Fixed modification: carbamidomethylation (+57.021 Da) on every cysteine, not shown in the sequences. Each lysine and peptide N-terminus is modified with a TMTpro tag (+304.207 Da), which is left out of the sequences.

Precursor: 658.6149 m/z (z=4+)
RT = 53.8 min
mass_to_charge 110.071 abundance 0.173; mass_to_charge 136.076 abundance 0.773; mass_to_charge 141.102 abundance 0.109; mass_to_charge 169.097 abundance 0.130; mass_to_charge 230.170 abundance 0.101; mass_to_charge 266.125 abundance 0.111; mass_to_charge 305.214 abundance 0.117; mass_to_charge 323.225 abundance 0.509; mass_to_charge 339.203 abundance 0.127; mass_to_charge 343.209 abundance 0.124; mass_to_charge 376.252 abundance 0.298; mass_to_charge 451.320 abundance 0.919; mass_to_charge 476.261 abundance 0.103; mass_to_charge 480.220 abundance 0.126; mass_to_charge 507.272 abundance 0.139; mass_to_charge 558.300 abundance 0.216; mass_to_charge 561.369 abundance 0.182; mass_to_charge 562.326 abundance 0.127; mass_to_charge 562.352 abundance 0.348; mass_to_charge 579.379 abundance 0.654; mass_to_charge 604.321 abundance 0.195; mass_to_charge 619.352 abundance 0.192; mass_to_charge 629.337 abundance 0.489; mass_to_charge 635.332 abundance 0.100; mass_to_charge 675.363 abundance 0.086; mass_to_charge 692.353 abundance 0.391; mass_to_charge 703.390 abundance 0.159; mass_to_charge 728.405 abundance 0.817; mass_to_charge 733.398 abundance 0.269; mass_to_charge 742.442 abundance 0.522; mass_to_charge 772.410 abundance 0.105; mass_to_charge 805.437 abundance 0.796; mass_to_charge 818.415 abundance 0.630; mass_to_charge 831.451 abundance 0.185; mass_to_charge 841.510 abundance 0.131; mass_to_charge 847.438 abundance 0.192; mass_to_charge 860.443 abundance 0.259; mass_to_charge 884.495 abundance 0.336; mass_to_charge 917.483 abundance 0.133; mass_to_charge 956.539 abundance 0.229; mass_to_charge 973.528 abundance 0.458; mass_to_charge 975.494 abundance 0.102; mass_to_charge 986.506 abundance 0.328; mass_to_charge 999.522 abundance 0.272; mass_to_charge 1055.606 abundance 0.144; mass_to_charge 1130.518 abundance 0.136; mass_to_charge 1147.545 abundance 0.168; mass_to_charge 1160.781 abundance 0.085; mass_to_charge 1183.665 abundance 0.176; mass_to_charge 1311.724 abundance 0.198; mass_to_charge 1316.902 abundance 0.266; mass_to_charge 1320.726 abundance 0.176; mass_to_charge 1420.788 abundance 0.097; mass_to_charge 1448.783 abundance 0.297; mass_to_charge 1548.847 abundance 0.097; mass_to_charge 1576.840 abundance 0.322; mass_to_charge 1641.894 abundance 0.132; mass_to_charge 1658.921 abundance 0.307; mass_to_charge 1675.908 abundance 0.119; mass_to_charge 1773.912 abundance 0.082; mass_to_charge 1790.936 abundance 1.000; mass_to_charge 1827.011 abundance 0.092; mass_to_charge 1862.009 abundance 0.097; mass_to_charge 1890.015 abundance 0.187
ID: LGQSDPAPLQHQVDVYQK
Posterior probability: 99%
Elemental formula: C105[13C]14H189N27[15N]4O35
Monoisotopic mass: 2630.4313 Da
Bond coverage: 11 of 17
Source protein: Transketolase (Tkt, P50137)
Location: 187-204
Neutral mass: 2630.430 Da
Order not fixed by the main ion series: L1-D5, P6-A7, P8-L9
Peak identities:
mass_to_charge 110.071 abundance 0.173 assignment immonium H; mass_to_charge 136.076 abundance 0.773 assignment immonium Y; mass_to_charge 141.102 abundance 0.109 assignment internal PA-CO; mass_to_charge 169.097 abundance 0.130 assignment internal PA; mass_to_charge 230.170 abundance 0.101 assignment unassigned; mass_to_charge 266.125 abundance 0.111 assignment internal QH; mass_to_charge 305.214 abundance 0.117 assignment whole tag; mass_to_charge 323.225 abundance 0.509 assignment unassigned; mass_to_charge 339.203 abundance 0.127 assignment internal PLQ; mass_to_charge 343.209 abundance 0.124 assignment unassigned; mass_to_charge 376.252 abundance 0.298 assignment unassigned; mass_to_charge 451.320 abundance 0.919 assignment y1; mass_to_charge 476.261 abundance 0.103 assignment internal PLQH; mass_to_charge 480.220 abundance 0.126 assignment internal HQVD; mass_to_charge 507.272 abundance 0.139 assignment unassigned; mass_to_charge 558.300 abundance 0.216 assignment unassigned; mass_to_charge 561.369 abundance 0.182 assignment y2-H2O; mass_to_charge 562.326 abundance 0.127 assignment unassigned; mass_to_charge 562.352 abundance 0.348 assignment y2-NH3; mass_to_charge 579.379 abundance 0.654 assignment y2; mass_to_charge 604.321 abundance 0.195 assignment internal PLQHQ; mass_to_charge 619.352 abundance 0.192 assignment unassigned; mass_to_charge 629.337 abundance 0.489 assignment unassigned; mass_to_charge 635.332 abundance 0.100 assignment unassigned; mass_to_charge 675.363 abundance 0.086 assignment unassigned; mass_to_charge 692.353 abundance 0.391 assignment unassigned; mass_to_charge 703.390 abundance 0.159 assignment internal PLQHQV; mass_to_charge 728.405 abundance 0.817 assignment unassigned; mass_to_charge 733.398 abundance 0.269 assignment unassigned; mass_to_charge 742.442 abundance 0.522 assignment y3; mass_to_charge 772.410 abundance 0.105 assignment unassigned; mass_to_charge 805.437 abundance 0.796 assignment b5; mass_to_charge 818.415 abundance 0.630 assignment unassigned; mass_to_charge 831.451 abundance 0.185 assignment unassigned; mass_to_charge 841.510 abundance 0.131 assignment y4; mass_to_charge 847.438 abundance 0.192 assignment unassigned; mass_to_charge 860.443 abundance 0.259 assignment unassigned; mass_to_charge 884.495 abundance 0.336 assignment unassigned; mass_to_charge 917.483 abundance 0.133 assignment unassigned; mass_to_charge 956.539 abundance 0.229 assignment y5; mass_to_charge 973.528 abundance 0.458 assignment b7; mass_to_charge 975.494 abundance 0.102 assignment unassigned; mass_to_charge 986.506 abundance 0.328 assignment unassigned; mass_to_charge 999.522 abundance 0.272 assignment unassigned; mass_to_charge 1055.606 abundance 0.144 assignment y6; mass_to_charge 1130.518 abundance 0.136 assignment unassigned; mass_to_charge 1147.545 abundance 0.168 assignment unassigned; mass_to_charge 1160.781 abundance 0.085 assignment unassigned; mass_to_charge 1183.665 abundance 0.176 assignment b9; mass_to_charge 1311.724 abundance 0.198 assignment b10; mass_to_charge 1316.902 abundance 0.266 assignment unassigned; mass_to_charge 1320.726 abundance 0.176 assignment y8; mass_to_charge 1420.788 abundance 0.097 assignment a11; mass_to_charge 1448.783 abundance 0.297 assignment b11; mass_to_charge 1548.847 abundance 0.097 assignment a12; mass_to_charge 1576.840 abundance 0.322 assignment b12; mass_to_charge 1641.894 abundance 0.132 assignment y11-NH3; mass_to_charge 1658.921 abundance 0.307 assignment y11; mass_to_charge 1675.908 abundance 0.119 assignment b13; mass_to_charge 1773.912 abundance 0.082 assignment b14-NH3; mass_to_charge 1790.936 abundance 1.000 assignment b14; mass_to_charge 1827.011 abundance 0.092 assignment y13; mass_to_charge 1862.009 abundance 0.097 assignment a15; mass_to_charge 1890.015 abundance 0.187 assignment b15

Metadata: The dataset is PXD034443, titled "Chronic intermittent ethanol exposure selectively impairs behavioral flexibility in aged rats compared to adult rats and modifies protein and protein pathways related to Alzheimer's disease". organism=Rattus norvegicus. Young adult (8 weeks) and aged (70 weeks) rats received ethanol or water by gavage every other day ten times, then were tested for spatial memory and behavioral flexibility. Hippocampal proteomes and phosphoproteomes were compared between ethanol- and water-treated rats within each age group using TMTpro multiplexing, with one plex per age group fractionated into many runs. Conditions of this sample: material: hippocampus; time: young adult (8 weeks old at start); tmt mix: ethanol gavage and water gavage rats; fraction: 1. Proteolytic enzyme: trypsin. The data come from Q Exactive HF.